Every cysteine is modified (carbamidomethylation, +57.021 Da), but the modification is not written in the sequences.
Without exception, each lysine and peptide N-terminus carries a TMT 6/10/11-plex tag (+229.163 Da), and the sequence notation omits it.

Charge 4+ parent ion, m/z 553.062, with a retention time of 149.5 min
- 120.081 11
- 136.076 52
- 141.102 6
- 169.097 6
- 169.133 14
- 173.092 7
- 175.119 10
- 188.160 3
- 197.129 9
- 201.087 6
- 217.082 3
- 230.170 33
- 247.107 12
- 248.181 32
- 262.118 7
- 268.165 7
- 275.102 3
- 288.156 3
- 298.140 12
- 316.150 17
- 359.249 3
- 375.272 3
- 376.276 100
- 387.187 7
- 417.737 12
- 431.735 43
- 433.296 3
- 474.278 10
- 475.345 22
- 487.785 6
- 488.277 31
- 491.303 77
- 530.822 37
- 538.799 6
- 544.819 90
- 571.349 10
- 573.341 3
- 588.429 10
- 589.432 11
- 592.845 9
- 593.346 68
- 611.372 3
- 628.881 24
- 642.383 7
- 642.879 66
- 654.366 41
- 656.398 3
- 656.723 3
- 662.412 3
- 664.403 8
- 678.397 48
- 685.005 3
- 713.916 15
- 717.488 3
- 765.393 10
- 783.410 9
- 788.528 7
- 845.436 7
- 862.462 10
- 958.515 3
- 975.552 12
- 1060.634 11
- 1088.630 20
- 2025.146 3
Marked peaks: 376.28 is y1, 491.30 is y2, 654.37 is y3, 783.41 is y4, 862.46 is b5, 431.74 is b5^2+, 975.55 is b6, 488.28 is b6^2+, 1088.63 is b7, 544.82 is b7^2+, 593.35 is b8^2+, 642.88 is b9^2+, 678.40 is b10^2+, 713.92 is b11^2+, 359.25 is y1-17, 474.28 is y2-17, 765.39 is y4-18, 845.44 is b5-17, 958.52 is b6-17, 1060.63 is a7, 169.13 is PV-28 internal, 173.09 is AE-28 internal, 197.13 is PV internal, 201.09 is AE internal, 268.17 is PVA internal, 120.08 is imm(F), 136.08 is imm(Y), 230.17 is tag ion
Interpretation: FAREEIIPVAAEYDK (99%)
Theoretical neutral mass: 2208.2196 Da | Intensity explained: 72% | Backbone bonds with an ion: 10 of 14 | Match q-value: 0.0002 | Residues the ladder does not order: F1-E5

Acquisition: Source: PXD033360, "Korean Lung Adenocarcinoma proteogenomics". Sampled organism(s): Homo sapiens. Digested with trypsin. Instrument and fragmentation method: Q Exactive, HCD.